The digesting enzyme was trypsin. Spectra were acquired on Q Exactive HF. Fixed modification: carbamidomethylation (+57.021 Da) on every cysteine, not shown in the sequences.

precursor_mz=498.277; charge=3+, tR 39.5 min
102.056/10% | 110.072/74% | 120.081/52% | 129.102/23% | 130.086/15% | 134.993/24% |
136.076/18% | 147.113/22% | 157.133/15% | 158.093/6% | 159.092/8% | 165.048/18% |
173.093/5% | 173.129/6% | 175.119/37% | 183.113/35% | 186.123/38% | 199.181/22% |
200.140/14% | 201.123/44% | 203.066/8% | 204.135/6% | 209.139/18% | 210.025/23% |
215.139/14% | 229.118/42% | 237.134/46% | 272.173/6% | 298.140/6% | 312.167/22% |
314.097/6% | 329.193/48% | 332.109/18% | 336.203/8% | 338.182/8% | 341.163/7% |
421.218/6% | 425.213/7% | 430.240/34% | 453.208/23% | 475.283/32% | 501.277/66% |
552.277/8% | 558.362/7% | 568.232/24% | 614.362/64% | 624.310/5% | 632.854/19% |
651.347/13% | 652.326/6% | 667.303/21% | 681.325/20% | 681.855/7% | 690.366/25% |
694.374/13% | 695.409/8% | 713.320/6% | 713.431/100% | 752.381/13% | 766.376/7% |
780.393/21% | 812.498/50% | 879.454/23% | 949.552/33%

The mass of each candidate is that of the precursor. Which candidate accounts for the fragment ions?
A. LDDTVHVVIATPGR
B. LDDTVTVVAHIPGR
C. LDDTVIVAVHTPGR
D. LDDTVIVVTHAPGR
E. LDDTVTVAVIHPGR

Answer A: LDDTVHVVIATPGR. How many b and y ions does each candidate match? 16 for A, 7 for B, 8 for C, 7 for D and 7 for E.

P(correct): 0.99
Matched peaks: immonium H 110.07, y1-NH3 158.09, internal-AT 173.09, y1 175.12, a2 201.12, internal-VH-CO 209.14, b2 229.12, internal-VH 237.13, y3-NH3 312.17, internal-DDT-H2O 314.10, y3 329.19, internal-DDT 332.11, internal-VHV 336.20, internal-TVH 338.18, b6^2 341.16, y4 430.24, internal-DTVH 453.21, y9^2 475.28, y5 501.28, y6 614.36, y12^2 632.85, b6 681.33, y13-NH3^2 681.86, y13^2 690.37, y7 713.43, b7 780.39, y8 812.50, b8 879.45, y9 949.55